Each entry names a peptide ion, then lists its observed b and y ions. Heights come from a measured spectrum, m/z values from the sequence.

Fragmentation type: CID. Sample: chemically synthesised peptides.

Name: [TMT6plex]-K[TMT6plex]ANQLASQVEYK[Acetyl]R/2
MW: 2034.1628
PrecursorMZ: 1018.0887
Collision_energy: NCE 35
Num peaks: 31
345.224 5 y2
432.732 2 y6++
508.288 61 y3
542.848 18 b6++
586.364 22 b7++
587.428 100 b1
632.338 1 y10++
637.330 28 y4
650.393 43 b8++
658.465 30 b2
699.927 25 b9++
736.399 22 y5
764.448 69 b10++
772.508 43 b3
845.980 38 b11++
864.457 15 y6
900.567 93 b4
931.033 41 b12++
951.489 61 y7
1022.527 24 y8
1084.688 63 b6
1135.611 37 y9
1171.720 23 b7
1263.669 24 y10
1299.779 42 b8
1377.712 47 y11
1398.847 41 b9
1448.749 97 y12
1527.890 74 b10
1690.953 17 b11
1861.058 39 b12

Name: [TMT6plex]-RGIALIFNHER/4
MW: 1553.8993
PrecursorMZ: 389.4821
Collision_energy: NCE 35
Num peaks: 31
175.119 16 y1
193.639 4 b1++
221.114 23 y3++
222.150 3 b2++
234.782 5 y5+++
272.477 1 y6+++
278.692 9 b3++
304.162 31 y2
314.211 11 b4++
333.851 4 y8+++
351.670 10 y5++
370.753 82 b5++
371.545 36 y9+++
408.212 11 y6++
417.922 13 b9+++
427.295 100 b6++
441.220 37 y3
443.293 5 b2
460.936 44 b10+++
464.754 5 y7++
500.272 5 y8++
500.829 44 b7++
555.263 25 y4
556.377 7 b3
557.850 68 b8++
585.325 1 y10++
626.380 2 b9++
627.414 2 b4
702.332 5 y5
740.498 8 b5
853.582 4 b6

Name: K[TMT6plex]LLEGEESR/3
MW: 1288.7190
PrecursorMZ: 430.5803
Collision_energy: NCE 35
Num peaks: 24
131.579 2 y2++
175.119 11 y1
236.178 4 b2++
260.622 1 y4++
262.151 81 y2
289.132 2 y5++
292.720 18 b3++
353.654 1 y6++
357.242 25 b4++
385.752 10 b5++
391.194 33 y3
410.196 40 y7++
450.274 6 b6++
466.738 3 y8++
471.349 19 b2
514.795 34 b7++
520.236 12 y4
558.311 7 b8++
577.258 100 y5
584.433 22 b3
706.300 28 y6
713.476 6 b4
770.497 1 b5
819.384 2 y7

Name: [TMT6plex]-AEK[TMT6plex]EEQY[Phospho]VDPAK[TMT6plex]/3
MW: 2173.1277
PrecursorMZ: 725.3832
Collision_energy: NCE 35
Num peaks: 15
376.276 7 y1
394.258 1 b3++
430.250 2 b2
447.313 1 y2
458.779 5 b4++
523.300 9 b5++
544.366 52 y3
587.329 6 b6++
659.393 6 y4
708.844 6 b7++
758.461 14 y5
815.892 100 b9++
872.950 2 y10++
1001.491 2 y6
1045.593 1 b5

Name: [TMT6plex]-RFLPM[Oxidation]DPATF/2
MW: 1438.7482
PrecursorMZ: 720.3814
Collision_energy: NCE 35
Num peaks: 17
267.134 6 y2
386.271 2 b1
435.224 25 y4
445.760 1 b5++
503.273 100 b6++
533.340 2 b2
550.251 3 y5
551.799 3 b7++
587.318 20 b8++
637.842 45 b9++
646.424 28 b3
697.286 10 y6
794.339 8 y7
890.512 2 b5
907.423 1 y8
1005.539 38 b6
1173.629 2 b8

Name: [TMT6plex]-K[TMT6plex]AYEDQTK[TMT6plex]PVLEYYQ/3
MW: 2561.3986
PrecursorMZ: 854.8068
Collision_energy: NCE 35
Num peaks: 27
310.140 8 y2
411.268 1 b3++
473.203 5 y3
475.789 7 b4++
533.303 43 b5++
587.428 3 b1
597.332 5 b6++
602.246 7 y4
647.856 5 b7++
658.465 1 b2
715.330 3 y5
806.925 4 y11++
814.398 1 y6
826.485 100 b8++
875.011 1 b9++
911.451 21 y7
924.545 21 b10++
950.571 3 b4
981.087 36 b11++
1045.609 81 b12++
1065.598 8 b5
1127.140 87 b13++
1193.657 3 b6
1208.672 59 b14++
1268.709 3 y8
1294.704 1 b7
1497.815 7 y10

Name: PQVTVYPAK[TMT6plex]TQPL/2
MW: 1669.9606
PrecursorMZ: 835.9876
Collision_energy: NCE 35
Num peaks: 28
325.187 16 b3
357.213 1 y3
426.235 5 b4
443.782 2 y6++
458.261 1 y4
492.308 1 y7++
525.303 12 b5
573.840 3 y8++
607.361 5 b9++
657.885 3 b10++
673.898 2 y10++
688.366 26 b6
721.914 84 b11++
723.432 6 y11++
770.440 20 b12++
785.419 5 b7
787.461 5 y12++
815.519 9 y5
856.456 1 b8
886.556 4 y6
983.609 100 y7
1146.672 68 y8
1213.714 7 b9
1245.740 8 y9
1314.762 3 b10
1346.788 14 y10
1442.820 7 b11
1445.857 7 y11

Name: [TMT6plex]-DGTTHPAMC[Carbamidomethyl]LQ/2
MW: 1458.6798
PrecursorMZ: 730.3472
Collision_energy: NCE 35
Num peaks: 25
260.160 3 y2
345.197 9 b1
371.190 5 b5++
402.219 2 b2
420.191 9 y3
455.235 27 b7++
503.266 4 b3
520.755 31 b8++
529.742 5 y9++
551.232 7 y4
558.252 1 y10++
600.771 100 b9++
604.314 16 b4
622.269 3 y5
657.313 96 b10++
719.321 43 y6
741.373 52 b5
838.426 5 b6
856.380 4 y7
909.463 17 b7
957.428 2 y8
1040.503 17 b8
1115.497 7 y10
1200.534 1 b9
1313.618 3 b10